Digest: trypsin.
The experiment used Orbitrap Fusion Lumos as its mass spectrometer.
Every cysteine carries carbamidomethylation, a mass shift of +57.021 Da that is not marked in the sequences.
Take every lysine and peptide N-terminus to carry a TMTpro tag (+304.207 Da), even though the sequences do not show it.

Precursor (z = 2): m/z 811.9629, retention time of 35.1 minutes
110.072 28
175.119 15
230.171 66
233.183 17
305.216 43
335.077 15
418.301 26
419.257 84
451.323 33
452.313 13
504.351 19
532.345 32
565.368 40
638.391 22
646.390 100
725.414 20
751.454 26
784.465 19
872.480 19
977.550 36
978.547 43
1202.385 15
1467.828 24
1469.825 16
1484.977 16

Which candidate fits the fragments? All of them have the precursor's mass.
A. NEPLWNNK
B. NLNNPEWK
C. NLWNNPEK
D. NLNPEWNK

It's D: NLNPEWNK. Matched b and y ions per candidate: 3 for A, 5 for B, 3 for C and 8 for D.

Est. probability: 0.99
Matched peaks:
  305.216 tag ion
  419.257 b(1)
  451.323 y(1)
  504.351 a(2)
  532.345 b(2)
  565.368 y(2)
  646.390 b(3)
  751.454 y(3)
  872.480 b(5)
  977.550 y(5)
  978.547 y(5) M+1